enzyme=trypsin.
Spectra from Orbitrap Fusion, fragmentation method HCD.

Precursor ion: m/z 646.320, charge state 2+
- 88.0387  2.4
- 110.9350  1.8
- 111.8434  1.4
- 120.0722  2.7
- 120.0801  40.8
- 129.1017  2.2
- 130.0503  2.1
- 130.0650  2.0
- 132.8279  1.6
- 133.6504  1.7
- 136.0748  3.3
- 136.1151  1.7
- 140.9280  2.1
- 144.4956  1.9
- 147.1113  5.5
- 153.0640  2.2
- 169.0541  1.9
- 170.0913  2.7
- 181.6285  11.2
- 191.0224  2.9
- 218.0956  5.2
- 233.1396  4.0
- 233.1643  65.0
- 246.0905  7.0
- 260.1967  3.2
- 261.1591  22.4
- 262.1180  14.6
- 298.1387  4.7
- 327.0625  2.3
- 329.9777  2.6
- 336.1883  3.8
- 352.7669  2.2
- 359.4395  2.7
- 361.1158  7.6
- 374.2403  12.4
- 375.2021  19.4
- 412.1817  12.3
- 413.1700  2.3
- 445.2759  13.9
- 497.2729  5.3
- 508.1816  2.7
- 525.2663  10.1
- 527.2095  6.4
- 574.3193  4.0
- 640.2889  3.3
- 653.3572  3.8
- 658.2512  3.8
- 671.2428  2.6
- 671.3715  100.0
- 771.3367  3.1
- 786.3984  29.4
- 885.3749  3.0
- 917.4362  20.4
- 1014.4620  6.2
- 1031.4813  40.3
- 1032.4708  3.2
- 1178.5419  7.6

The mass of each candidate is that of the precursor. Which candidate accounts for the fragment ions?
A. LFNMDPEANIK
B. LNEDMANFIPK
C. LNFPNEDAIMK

LFNMDPEANIK, listed as A. b and y ions matched: 13 for A, 2 for B and 4 for C.

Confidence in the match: confident, 99%
Ion assignments: 671.3715 y6, 233.1643 a2, 120.0801 F immonium, 1031.4813 y9, 786.3984 y7, 261.1591 b2, 917.4362 y8, 375.2021 b3, 262.1180 int FN, 445.2759 y4, 374.2403 y3, 412.1817 int PEAN, 525.2663 int PEANI, 361.1158 int NMD, 1178.5419 y10, 246.0905 int NM, 1014.4620 y9-NH3, 147.1113 y1, 218.0956 int NM-CO, 298.1387 int PEA, 574.3193 y5, 653.3572 y6-H2O, 336.1883 y6++, 260.1967 y2, 508.1816 int FNMD, 88.0387 D immonium, 129.1017 y1-H2O